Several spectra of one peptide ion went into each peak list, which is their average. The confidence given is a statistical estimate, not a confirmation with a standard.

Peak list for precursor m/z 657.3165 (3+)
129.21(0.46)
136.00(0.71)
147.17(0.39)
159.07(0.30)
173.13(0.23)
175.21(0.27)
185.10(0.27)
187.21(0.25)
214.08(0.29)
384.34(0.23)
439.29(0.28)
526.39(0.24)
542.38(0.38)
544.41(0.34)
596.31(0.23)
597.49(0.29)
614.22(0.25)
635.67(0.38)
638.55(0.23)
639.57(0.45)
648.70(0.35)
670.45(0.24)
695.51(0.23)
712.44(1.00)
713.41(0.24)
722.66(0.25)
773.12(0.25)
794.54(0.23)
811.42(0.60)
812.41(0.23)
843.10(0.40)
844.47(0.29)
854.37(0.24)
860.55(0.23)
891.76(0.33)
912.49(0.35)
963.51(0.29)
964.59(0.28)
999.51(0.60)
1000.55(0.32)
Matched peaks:
147.17  y1
439.29  y3
526.39  y4
712.44  y6
811.42  y7
912.49  y8
999.51  y9
159.07  b2
542.38  b7
129.21  y1-H2O
384.34  b10-H2O++ or b5
136.00  imm Y
713.41  y6 iso1
812.41  y7 iso1
1000.55  y9 iso1
Leading candidate: SAGPASAVSGSVSTVDASYEK, confident, 99%
Formula: C82H132N22O34; Calculated monoisotopic mass: 1968.9276 Da; Intensity explained: 47%; Bond coverage: 9 of 20

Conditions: Species of origin: Zea mays. Tandem mass spectra were obtained by HCD. Expect fragment mass errors of up to 0.5 m/z.